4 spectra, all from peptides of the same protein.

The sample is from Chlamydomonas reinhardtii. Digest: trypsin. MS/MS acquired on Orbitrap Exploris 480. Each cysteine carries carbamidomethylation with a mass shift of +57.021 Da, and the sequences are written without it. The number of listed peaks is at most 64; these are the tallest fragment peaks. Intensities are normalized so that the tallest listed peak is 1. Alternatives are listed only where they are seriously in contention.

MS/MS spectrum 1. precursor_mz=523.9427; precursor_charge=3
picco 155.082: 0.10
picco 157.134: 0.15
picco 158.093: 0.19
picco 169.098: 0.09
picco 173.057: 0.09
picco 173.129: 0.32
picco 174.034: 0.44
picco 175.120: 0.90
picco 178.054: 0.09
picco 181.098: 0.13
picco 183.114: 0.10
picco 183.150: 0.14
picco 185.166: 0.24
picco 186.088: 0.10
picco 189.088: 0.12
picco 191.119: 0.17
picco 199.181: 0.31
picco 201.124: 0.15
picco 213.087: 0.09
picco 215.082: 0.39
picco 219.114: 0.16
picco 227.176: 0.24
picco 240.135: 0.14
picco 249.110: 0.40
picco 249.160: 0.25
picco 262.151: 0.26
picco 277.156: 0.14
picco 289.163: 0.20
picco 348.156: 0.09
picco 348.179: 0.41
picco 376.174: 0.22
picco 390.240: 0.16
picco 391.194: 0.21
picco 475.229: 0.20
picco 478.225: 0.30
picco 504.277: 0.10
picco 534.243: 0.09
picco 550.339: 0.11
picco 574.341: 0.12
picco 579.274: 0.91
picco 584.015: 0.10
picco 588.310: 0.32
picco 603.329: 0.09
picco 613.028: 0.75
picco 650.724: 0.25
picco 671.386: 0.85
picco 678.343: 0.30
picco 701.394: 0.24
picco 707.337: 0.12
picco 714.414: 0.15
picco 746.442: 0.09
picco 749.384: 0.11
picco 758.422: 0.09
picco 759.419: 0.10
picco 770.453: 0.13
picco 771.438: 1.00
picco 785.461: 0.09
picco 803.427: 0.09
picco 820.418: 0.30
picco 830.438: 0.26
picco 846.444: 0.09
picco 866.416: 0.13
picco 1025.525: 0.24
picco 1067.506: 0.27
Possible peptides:
1. IIYISSGSAVTSESR (prob. 0.99)
Matched peaks:
picco 155.082: 0.10 = ?
picco 157.134: 0.15 = ?
picco 158.093: 0.19 = y1-NH3
picco 169.098: 0.09 = ?
picco 173.057: 0.09 = ?
picco 173.129: 0.32 = ?
picco 174.034: 0.44 = ?
picco 175.120: 0.90 = y1
picco 178.054: 0.09 = ?
picco 181.098: 0.13 = ?
picco 183.114: 0.10 = ?
picco 183.150: 0.14 = ?
picco 185.166: 0.24 = ?
picco 186.088: 0.10 = ?
picco 189.088: 0.12 = ?
picco 191.119: 0.17 = ?
picco 199.181: 0.31 = a2
picco 201.124: 0.15 = ?
picco 213.087: 0.09 = ?
picco 215.082: 0.39 = ?
picco 219.114: 0.16 = ?
picco 227.176: 0.24 = b2
picco 240.135: 0.14 = ?
picco 249.110: 0.40 = ?
picco 249.160: 0.25 = ?
picco 262.151: 0.26 = y2
picco 277.156: 0.14 = ?
picco 289.163: 0.20 = ?
picco 348.156: 0.09 = ?
picco 348.179: 0.41 = ?
picco 376.174: 0.22 = ?
picco 390.240: 0.16 = b3
picco 391.194: 0.21 = y3
picco 475.229: 0.20 = ?
picco 478.225: 0.30 = y4
picco 504.277: 0.10 = ?
picco 534.243: 0.09 = ?
picco 550.339: 0.11 = ?
picco 574.341: 0.12 = ?
picco 579.274: 0.91 = y5
picco 584.015: 0.10 = ?
picco 588.310: 0.32 = ?
picco 603.329: 0.09 = ?
picco 613.028: 0.75 = ?
picco 650.724: 0.25 = ?
picco 671.386: 0.85 = ?
picco 678.343: 0.30 = y6
picco 701.394: 0.24 = ?
picco 707.337: 0.12 = ?
picco 714.414: 0.15 = ?
picco 746.442: 0.09 = ?
picco 749.384: 0.11 = y7
picco 758.422: 0.09 = ?
picco 759.419: 0.10 = ?
picco 770.453: 0.13 = ?
picco 771.438: 1.00 = ?
picco 785.461: 0.09 = ?
picco 803.427: 0.09 = b8-H2O
picco 820.418: 0.30 = ?
picco 830.438: 0.26 = ?
picco 846.444: 0.09 = ?
picco 866.416: 0.13 = ?
picco 1025.525: 0.24 = ?
picco 1067.506: 0.27 = y11

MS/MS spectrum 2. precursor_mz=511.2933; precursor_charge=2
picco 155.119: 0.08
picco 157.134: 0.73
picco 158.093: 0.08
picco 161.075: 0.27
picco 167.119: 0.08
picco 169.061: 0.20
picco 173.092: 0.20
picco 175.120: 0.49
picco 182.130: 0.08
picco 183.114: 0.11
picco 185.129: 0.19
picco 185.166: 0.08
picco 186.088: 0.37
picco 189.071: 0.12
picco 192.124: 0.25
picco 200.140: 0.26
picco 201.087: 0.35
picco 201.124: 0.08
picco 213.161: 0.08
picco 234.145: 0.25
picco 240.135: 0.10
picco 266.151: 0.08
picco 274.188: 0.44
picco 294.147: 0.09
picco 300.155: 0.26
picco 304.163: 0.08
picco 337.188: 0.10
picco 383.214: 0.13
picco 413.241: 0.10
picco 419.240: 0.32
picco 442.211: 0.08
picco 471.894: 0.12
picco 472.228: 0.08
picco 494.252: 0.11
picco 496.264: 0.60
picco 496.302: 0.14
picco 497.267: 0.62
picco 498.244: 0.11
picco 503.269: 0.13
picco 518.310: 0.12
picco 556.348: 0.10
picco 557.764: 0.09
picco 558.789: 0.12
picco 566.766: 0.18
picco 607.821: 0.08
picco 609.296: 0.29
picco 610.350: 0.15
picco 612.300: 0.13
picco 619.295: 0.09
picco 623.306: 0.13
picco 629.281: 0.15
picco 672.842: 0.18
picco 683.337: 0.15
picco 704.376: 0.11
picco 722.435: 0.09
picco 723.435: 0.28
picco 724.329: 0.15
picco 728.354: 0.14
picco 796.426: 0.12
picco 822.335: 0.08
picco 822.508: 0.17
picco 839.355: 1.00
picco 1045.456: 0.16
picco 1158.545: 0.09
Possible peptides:
1. AEVLIPHSR (prob. 0.98)
Matched peaks:
picco 155.119: 0.08 = ?
picco 157.134: 0.73 = ?
picco 158.093: 0.08 = y1-NH3
picco 161.075: 0.27 = ?
picco 167.119: 0.08 = ?
picco 169.061: 0.20 = ?
picco 173.092: 0.20 = a2
picco 175.120: 0.49 = y1
picco 182.130: 0.08 = ?
picco 183.114: 0.11 = ?
picco 185.129: 0.19 = ?
picco 185.166: 0.08 = ?
picco 186.088: 0.37 = ?
picco 189.071: 0.12 = ?
picco 192.124: 0.25 = ?
picco 200.140: 0.26 = ?
picco 201.087: 0.35 = b2
picco 201.124: 0.08 = ?
picco 213.161: 0.08 = ?
picco 234.145: 0.25 = ?
picco 240.135: 0.10 = ?
picco 266.151: 0.08 = ?
picco 274.188: 0.44 = ?
picco 294.147: 0.09 = ?
picco 300.155: 0.26 = b3
picco 304.163: 0.08 = ?
picco 337.188: 0.10 = ?
picco 383.214: 0.13 = ?
picco 413.241: 0.10 = b4
picco 419.240: 0.32 = ?
picco 442.211: 0.08 = ?
picco 471.894: 0.12 = ?
picco 472.228: 0.08 = ?
picco 494.252: 0.11 = ?
picco 496.264: 0.60 = y4
picco 496.302: 0.14 = ?
picco 497.267: 0.62 = ?
picco 498.244: 0.11 = ?
picco 503.269: 0.13 = ?
picco 518.310: 0.12 = ?
picco 556.348: 0.10 = ?
picco 557.764: 0.09 = ?
picco 558.789: 0.12 = ?
picco 566.766: 0.18 = ?
picco 607.821: 0.08 = ?
picco 609.296: 0.29 = ?
picco 610.350: 0.15 = ?
picco 612.300: 0.13 = ?
picco 619.295: 0.09 = ?
picco 623.306: 0.13 = ?
picco 629.281: 0.15 = ?
picco 672.842: 0.18 = ?
picco 683.337: 0.15 = ?
picco 704.376: 0.11 = ?
picco 722.435: 0.09 = y6
picco 723.435: 0.28 = ?
picco 724.329: 0.15 = ?
picco 728.354: 0.14 = ?
picco 796.426: 0.12 = ?
picco 822.335: 0.08 = ?
picco 822.508: 0.17 = ?
picco 839.355: 1.00 = ?
picco 1045.456: 0.16 = ?
picco 1158.545: 0.09 = ?

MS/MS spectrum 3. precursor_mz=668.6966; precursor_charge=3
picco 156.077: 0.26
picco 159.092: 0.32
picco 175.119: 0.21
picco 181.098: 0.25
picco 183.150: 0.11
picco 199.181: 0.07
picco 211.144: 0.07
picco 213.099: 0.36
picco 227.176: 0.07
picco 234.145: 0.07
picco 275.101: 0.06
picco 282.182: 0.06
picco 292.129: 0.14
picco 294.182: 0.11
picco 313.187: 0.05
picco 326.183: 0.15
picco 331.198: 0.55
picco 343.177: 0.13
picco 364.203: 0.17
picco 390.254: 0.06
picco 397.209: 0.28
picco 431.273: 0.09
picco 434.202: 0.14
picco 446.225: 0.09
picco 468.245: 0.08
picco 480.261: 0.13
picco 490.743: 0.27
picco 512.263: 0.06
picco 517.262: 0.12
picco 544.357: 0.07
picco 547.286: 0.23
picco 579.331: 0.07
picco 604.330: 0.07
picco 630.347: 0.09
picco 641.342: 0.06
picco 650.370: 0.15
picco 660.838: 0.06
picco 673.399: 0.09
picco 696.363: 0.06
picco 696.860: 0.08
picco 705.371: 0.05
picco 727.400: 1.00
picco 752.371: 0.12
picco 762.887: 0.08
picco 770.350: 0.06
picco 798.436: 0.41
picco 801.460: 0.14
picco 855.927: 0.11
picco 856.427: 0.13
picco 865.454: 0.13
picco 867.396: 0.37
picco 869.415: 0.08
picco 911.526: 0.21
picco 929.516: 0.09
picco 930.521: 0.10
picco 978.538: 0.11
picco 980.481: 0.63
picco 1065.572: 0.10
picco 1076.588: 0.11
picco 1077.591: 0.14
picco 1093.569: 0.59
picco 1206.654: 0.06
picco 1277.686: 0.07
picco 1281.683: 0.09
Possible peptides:
1. DPARPNSELLLAPLADPSK (prob. 0.99)
Matched peaks:
picco 156.077: 0.26 = ?
picco 159.092: 0.32 = ?
picco 175.119: 0.21 = ?
picco 181.098: 0.25 = ?
picco 183.150: 0.11 = internal-PL-CO
picco 199.181: 0.07 = internal-LL-CO
picco 211.144: 0.07 = internal-PL
picco 213.099: 0.36 = ?
picco 227.176: 0.07 = internal-LL
picco 234.145: 0.07 = y2
picco 275.101: 0.06 = ?
picco 282.182: 0.06 = internal-LAP
picco 292.129: 0.14 = ?
picco 294.182: 0.11 = ?
picco 313.187: 0.05 = y3-H2O
picco 326.183: 0.15 = ?
picco 331.198: 0.55 = y3
picco 343.177: 0.13 = ?
picco 364.203: 0.17 = y7²⁺
picco 390.254: 0.06 = ?
picco 397.209: 0.28 = internal-PLAD
picco 431.273: 0.09 = ?
picco 434.202: 0.14 = b8²⁺
picco 446.225: 0.09 = y4
picco 468.245: 0.08 = ?
picco 480.261: 0.13 = ?
picco 490.743: 0.27 = b9²⁺
picco 512.263: 0.06 = ?
picco 517.262: 0.12 = y5
picco 544.357: 0.07 = ?
picco 547.286: 0.23 = b10²⁺
picco 579.331: 0.07 = ?
picco 604.330: 0.07 = ?
picco 630.347: 0.09 = y6
picco 641.342: 0.06 = ?
picco 650.370: 0.15 = ?
picco 660.838: 0.06 = ?
picco 673.399: 0.09 = ?
picco 696.363: 0.06 = ?
picco 696.860: 0.08 = ?
picco 705.371: 0.05 = ?
picco 727.400: 1.00 = y7
picco 752.371: 0.12 = ?
picco 762.887: 0.08 = ?
picco 770.350: 0.06 = ?
picco 798.436: 0.41 = y8
picco 801.460: 0.14 = ?
picco 855.927: 0.11 = ?
picco 856.427: 0.13 = ?
picco 865.454: 0.13 = ?
picco 867.396: 0.37 = b8
picco 869.415: 0.08 = ?
picco 911.526: 0.21 = y9
picco 929.516: 0.09 = ?
picco 930.521: 0.10 = ?
picco 978.538: 0.11 = ?
picco 980.481: 0.63 = b9
picco 1065.572: 0.10 = a10
picco 1076.588: 0.11 = ?
picco 1077.591: 0.14 = ?
picco 1093.569: 0.59 = b10
picco 1206.654: 0.06 = b11
picco 1277.686: 0.07 = b12
picco 1281.683: 0.09 = ?
Looks chimeric with: YQWDQGFFQQEIQKR/3 at m/z 667.66, with 175.12 is y1 | 292.13 is b2 | 431.27 is y3 | 544.36 is y4 | 673.40 is y5 | 801.46 is y6 | 929.52 is y7 | 1076.59 is y8

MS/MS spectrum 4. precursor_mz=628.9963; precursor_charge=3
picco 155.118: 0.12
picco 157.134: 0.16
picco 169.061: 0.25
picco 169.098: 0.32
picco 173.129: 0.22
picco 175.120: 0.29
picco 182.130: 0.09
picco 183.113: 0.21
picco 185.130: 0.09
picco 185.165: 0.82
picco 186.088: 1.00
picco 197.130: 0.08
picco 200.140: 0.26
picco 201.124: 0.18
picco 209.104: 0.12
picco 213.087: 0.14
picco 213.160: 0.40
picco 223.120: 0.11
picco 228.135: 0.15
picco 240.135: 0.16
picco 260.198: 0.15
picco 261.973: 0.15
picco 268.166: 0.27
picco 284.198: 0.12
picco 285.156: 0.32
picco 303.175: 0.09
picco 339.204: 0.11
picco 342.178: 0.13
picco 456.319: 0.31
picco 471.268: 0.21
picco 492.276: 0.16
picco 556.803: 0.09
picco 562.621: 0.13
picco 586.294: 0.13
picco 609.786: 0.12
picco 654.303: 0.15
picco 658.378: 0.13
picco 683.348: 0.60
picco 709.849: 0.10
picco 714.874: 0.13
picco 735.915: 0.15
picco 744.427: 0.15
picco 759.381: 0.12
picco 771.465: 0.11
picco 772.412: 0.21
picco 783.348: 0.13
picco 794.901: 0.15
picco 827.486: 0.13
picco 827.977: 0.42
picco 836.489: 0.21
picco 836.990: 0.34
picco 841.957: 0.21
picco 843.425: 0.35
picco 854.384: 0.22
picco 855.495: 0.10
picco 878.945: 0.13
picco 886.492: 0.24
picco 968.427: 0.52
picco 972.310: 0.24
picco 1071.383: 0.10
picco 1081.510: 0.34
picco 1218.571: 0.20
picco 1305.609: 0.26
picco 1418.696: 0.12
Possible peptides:
1. KAPAVLSHLNAENAYMR (prob. 0.99)
Matched peaks:
picco 155.118: 0.12 = ?
picco 157.134: 0.16 = ?
picco 169.061: 0.25 = ?
picco 169.098: 0.32 = ?
picco 173.129: 0.22 = ?
picco 175.120: 0.29 = y1
picco 182.130: 0.09 = b2-H2O
picco 183.113: 0.21 = b2-NH3
picco 185.130: 0.09 = ?
picco 185.165: 0.82 = ?
picco 186.088: 1.00 = ?
picco 197.130: 0.08 = ?
picco 200.140: 0.26 = b2
picco 201.124: 0.18 = ?
picco 209.104: 0.12 = ?
picco 213.087: 0.14 = ?
picco 213.160: 0.40 = ?
picco 223.120: 0.11 = ?
picco 228.135: 0.15 = ?
picco 240.135: 0.16 = internal-APA
picco 260.198: 0.15 = ?
picco 261.973: 0.15 = ?
picco 268.166: 0.27 = internal-PAV
picco 284.198: 0.12 = internal-AVL
picco 285.156: 0.32 = ?
picco 303.175: 0.09 = ?
picco 339.204: 0.11 = internal-APAV
picco 342.178: 0.13 = ?
picco 456.319: 0.31 = ?
picco 471.268: 0.21 = ?
picco 492.276: 0.16 = ?
picco 556.803: 0.09 = ?
picco 562.621: 0.13 = y15³⁺
picco 586.294: 0.13 = ?
picco 609.786: 0.12 = y10²⁺
picco 654.303: 0.15 = y5
picco 658.378: 0.13 = ?
picco 683.348: 0.60 = ?
picco 709.849: 0.10 = y12²⁺
picco 714.874: 0.13 = ?
picco 735.915: 0.15 = ?
picco 744.427: 0.15 = ?
picco 759.381: 0.12 = y13²⁺
picco 771.465: 0.11 = ?
picco 772.412: 0.21 = ?
picco 783.348: 0.13 = y6
picco 794.901: 0.15 = y14²⁺
picco 827.486: 0.13 = ?
picco 827.977: 0.42 = ?
picco 836.489: 0.21 = ?
picco 836.990: 0.34 = ?
picco 841.957: 0.21 = ?
picco 843.425: 0.35 = y15²⁺
picco 854.384: 0.22 = y7
picco 855.495: 0.10 = ?
picco 878.945: 0.13 = y16²⁺
picco 886.492: 0.24 = ?
picco 968.427: 0.52 = y8
picco 972.310: 0.24 = ?
picco 1071.383: 0.10 = ?
picco 1081.510: 0.34 = y9
picco 1218.571: 0.20 = y10
picco 1305.609: 0.26 = y11
picco 1418.696: 0.12 = y12

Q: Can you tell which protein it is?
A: Prolyl endopeptidase (CHLRE_17g697650v5, A0A2K3CNQ9).

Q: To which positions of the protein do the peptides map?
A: KAPAVLSHLNAENAYMR (136-152), IIYISSGSAVTSESR (353-367), DPARPNSELLLAPLADPSK (405-423), AEVLIPHSR (424-432).

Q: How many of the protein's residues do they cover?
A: 60 of its 839 residues (7%).